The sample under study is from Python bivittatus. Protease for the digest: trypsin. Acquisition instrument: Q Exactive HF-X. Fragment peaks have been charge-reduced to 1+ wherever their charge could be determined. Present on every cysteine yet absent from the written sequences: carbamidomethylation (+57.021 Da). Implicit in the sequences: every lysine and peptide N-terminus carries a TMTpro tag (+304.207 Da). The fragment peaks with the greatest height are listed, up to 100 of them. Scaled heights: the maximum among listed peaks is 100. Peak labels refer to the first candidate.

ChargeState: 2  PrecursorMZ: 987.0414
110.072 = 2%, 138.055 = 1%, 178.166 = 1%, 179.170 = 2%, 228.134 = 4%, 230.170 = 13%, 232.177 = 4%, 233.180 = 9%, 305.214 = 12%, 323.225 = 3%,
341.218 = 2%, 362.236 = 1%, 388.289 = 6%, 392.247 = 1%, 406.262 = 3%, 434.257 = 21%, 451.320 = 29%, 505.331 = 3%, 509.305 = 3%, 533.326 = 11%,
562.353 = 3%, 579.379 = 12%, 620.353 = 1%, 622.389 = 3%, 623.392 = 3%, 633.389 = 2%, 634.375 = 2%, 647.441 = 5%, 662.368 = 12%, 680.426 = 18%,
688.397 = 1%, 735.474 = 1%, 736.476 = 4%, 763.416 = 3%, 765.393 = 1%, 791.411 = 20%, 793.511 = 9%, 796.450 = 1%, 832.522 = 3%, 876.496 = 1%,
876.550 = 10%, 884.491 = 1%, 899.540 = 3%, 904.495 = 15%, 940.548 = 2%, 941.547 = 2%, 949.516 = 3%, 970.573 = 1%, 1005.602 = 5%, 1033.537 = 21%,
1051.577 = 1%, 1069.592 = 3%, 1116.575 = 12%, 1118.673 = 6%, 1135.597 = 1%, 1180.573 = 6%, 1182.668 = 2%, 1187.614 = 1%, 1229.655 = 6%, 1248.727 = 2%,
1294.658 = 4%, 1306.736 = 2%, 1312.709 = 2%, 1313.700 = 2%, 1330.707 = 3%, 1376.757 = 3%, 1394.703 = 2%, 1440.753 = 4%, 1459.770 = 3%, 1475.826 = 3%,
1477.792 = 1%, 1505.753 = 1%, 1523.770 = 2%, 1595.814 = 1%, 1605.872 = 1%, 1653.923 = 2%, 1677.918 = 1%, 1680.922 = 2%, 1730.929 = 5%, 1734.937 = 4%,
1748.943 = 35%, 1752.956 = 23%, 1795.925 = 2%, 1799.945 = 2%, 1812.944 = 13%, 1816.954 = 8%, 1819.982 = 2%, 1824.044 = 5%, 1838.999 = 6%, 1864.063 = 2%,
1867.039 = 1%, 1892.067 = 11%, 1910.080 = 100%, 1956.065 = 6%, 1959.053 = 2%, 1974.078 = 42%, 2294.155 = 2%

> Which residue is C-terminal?
K (lysine).

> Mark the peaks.
  451.32 y(1)
  434.26 b(1)
  1033.54 b(6)
  791.41 b(4)
  680.43 y(3)
  904.50 b(5)
  662.37 b(3)
  1116.58 b(7)-CH4SO
  305.21 tag ion
  579.38 y(2)
  533.33 b(2)
  876.55 y(5)-CH4SO
  793.51 y(4)
  1180.57 b(7)
  1229.66 b(8)-CH4SO
  1118.67 y(7)-CH4SO
  1440.75 y(9)
  1330.71 b(9)-CH4SO
  505.33 a(2)
  1069.59 y(6)
  406.26 a(1)
  1376.76 y(9)-CH4SO
  1475.83 y(10)-CH4SO
  562.35 y(2)-NH3
  763.42 a(4)
  1182.67 y(7)
  1394.70 b(9)
  634.38 a(3)
  941.55 y(5) M+1
  940.55 y(5)
  876.50 a(5)
  1051.58 y(6)-H2O

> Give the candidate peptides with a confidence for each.
EVEELEM[Oxidation]LTQK
Estimated confidence: confident, 99%